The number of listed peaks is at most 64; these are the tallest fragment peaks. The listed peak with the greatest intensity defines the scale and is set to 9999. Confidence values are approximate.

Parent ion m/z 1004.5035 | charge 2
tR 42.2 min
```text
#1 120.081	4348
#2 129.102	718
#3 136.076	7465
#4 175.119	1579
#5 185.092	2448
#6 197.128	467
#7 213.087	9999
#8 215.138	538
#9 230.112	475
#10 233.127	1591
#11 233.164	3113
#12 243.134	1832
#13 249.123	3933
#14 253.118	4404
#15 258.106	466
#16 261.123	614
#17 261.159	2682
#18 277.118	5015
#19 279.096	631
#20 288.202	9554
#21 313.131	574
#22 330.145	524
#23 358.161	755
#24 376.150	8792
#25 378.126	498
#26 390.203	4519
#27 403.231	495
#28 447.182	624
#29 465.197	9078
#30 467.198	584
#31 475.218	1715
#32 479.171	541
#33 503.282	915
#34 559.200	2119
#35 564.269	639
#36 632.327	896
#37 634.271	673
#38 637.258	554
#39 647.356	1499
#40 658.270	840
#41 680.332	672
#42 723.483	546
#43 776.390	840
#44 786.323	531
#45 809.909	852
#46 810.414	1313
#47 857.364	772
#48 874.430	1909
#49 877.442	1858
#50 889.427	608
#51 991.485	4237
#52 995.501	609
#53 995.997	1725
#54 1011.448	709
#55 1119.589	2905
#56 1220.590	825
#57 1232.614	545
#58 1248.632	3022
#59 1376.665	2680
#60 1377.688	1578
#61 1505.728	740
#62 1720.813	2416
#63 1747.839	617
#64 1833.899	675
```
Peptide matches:
1) FIELEQEKNTELMDLR (almost certain, 99%)
Modifications: none
Chemical formula: C87H142N22O30S
Mass error: -2.9 ppm
Intensity explained: 48%
Species: Homo sapiens
Precursor neutral mass: 2006.992 Da
Marked peaks:
175.119: y1+ +R
288.202: y2+ +L
403.231: y3+ +D
647.356: y5+ +LM
776.390: y6+ +E
877.442: y7+ +T
991.485: y8+ +N
1119.589: y9+ +K
1248.632: y10+ +E
1376.665: y11+ +Q
1505.728: y12+ +E
809.909: y13++ +L
1747.839: y14+ +E
874.430: y14++
261.159: b2+ +FI
390.203: b3+ +E
503.282: b4+ +L
632.327: b5+ +E
889.427: b7+ +QE
1232.614: b10+ +KNT
1720.813: b14+
1833.899: b15+ +L
680.332: y11-NH3++
233.164: a2+
995.501: parent-H2O++
995.997: parent-NH3++
215.138: IE-CO internal
230.112: EQ-CO internal
243.134: IE internal
258.106: EQ internal
475.218: TELM internal
120.081: F immonium
810.414: y13++ isotope

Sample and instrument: Source species: Homo sapiens. Digestion protease: trypsin. The method of fragmentation was HCD.